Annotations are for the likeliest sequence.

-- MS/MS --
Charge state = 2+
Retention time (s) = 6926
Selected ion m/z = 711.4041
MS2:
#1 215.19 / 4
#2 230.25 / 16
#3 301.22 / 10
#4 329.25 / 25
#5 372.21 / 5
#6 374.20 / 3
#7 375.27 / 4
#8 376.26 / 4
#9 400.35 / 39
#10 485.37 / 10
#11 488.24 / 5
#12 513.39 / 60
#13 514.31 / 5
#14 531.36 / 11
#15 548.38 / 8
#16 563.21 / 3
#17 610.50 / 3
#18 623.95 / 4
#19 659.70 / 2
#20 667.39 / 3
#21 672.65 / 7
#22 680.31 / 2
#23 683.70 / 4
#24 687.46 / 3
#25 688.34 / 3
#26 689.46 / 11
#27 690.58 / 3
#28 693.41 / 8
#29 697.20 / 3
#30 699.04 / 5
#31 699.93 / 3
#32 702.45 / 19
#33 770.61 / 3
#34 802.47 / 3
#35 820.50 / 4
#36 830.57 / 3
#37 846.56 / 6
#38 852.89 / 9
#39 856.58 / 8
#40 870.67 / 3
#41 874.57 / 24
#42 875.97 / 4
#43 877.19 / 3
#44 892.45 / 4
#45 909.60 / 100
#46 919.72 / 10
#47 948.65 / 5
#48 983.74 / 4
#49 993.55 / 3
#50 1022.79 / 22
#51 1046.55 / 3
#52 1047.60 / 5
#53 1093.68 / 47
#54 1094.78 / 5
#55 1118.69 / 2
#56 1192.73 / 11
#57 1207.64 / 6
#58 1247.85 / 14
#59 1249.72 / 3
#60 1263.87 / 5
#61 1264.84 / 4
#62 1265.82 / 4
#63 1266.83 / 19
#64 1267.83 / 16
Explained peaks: 548.38 = y4, 909.60 = y7 +PTY, 1022.79 = y8 +L, 1093.68 = y9 +A, 329.25 = b1 +(tmt)-V, 400.35 = b2 +A, 513.39 = b3 +L, 610.50 = b4 +P, 874.57 = b6 +TY, 1118.69 = b8 +PF, 1247.85 = b9 +Q(deam), 531.36 = y4-NH3, 892.45 = y7-NH3, 856.58 = b6-H2O, 301.22 = a1, 485.37 = a3, 702.45 = precursor-H2O++, 514.31 = b3 iso1, 1094.78 = y9 iso1
First choice: (tmt)-VALPTYPFQ(deam)R
Conf.: near certain, 99%
Formula: C65[13C]4H105N14[15N]O17
Monoisotopic mass: 1420.7917 Da
Error: +1.3 ppm
Bonds covered: 7 of 9
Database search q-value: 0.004
Order not fixed by the main ion series: T5-Y6, P7-F8

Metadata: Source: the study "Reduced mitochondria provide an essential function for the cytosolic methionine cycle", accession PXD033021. Species of origin: Paratrimastix pyriformis. Recorded for this sample: material: cells; tmt channels: differential centrifugation subcellular fractions (LOPIT). Protease for the digest: trypsin. Which instrument and fragmentation? Orbitrap Fusion and CID. Expect fragment mass errors of up to 0.5 m/z.